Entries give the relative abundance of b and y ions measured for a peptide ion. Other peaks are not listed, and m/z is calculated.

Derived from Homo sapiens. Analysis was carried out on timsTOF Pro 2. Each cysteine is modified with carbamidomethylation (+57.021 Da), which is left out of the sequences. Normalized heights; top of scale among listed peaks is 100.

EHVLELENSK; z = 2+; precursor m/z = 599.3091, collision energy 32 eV
1) 590.314 ... 100 "y5"
2) 832.441 ... 84 "y7"
3) 719.357 ... 69 "y6"
4) 477.230 ... 66 "y4"
5) 931.509 ... 57 "y8"
6) 267.109 ... 51 "b2"
7) 348.188 ... 51 "y3"
8) 479.261 ... 42 "b4"
9) 850.430 ... 40 "b7"
10) 1051.505 ... 31 "b9"
11) 721.388 ... 28 "b6"
12) 366.177 ... 27 "b3"

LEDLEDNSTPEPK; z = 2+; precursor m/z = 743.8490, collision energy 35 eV
1) 470.261 ... 100 "y4"
2) 243.134 ... 53 "b2"
3) 916.389 ... 45 "b8"
4) 471.245 ... 43 "b4"
5) 358.161 ... 39 "b3"
6) 772.384 ... 39 "y7"
7) 715.314 ... 32 "b6"
8) 600.288 ... 30 "b5"
9) 887.411 ... 30 "y8"
10) 244.166 ... 29 "y2"
11) 658.341 ... 27 "y6"
12) 1016.453 ... 16 "y9"
13) 1017.437 ... 14 "b9"

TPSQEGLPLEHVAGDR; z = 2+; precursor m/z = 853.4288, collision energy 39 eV
1) 600.262 ... 100 "b6"
2) 418.204 ... 77 "y4"
3) 543.241 ... 72 "b5"
4) 286.140 ... 69 "b3"
5) 993.511 ... 69 "y9"
6) 517.273 ... 66 "y5"
7) 713.346 ... 63 "b7"
8) 896.458 ... 49 "y8"
9) 654.332 ... 44 "y6"
10) 347.167 ... 32 "y3"
11) 414.198 ... 31 "b4"

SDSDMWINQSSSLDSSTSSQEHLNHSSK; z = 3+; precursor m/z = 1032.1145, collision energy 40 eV
1) 572.279 ... 100 "y5"
2) 536.166 ... 75 "b5"
3) 1009.456 ... 70 "y19++"
4) 1280.089 ... 51 "y23++"
5) 965.940 ... 34 "y18++"
6) 835.329 ... 27 "b7"
7) 721.337 ... 13 "y13++"

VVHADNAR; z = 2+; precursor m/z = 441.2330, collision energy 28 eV
1) 546.263 ... 100 "y5"
2) 683.322 ... 99 "y6"
3) 475.226 ... 72 "y4"
4) 246.156 ... 45 "y2"
5) 636.310 ... 43 "b6"
6) 360.199 ... 37 "y3"
7) 336.203 ... 32 "b3"
8) 707.347 ... 29 "b7"
9) 782.390 ... 23 "y7"
10) 407.240 ... 22 "b4"

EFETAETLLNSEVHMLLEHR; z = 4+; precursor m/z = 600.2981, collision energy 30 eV
1) 441.220 ... 100 "y3"
2) 739.383 ... 87 "y12++"
3) 625.819 ... 67 "y10++"
4) 808.336 ... 65 "b7"
5) 507.209 ... 57 "b4"
6) 795.925 ... 43 "y13++"
7) 707.288 ... 41 "b6"
8) 798.429 ... 20 "y6"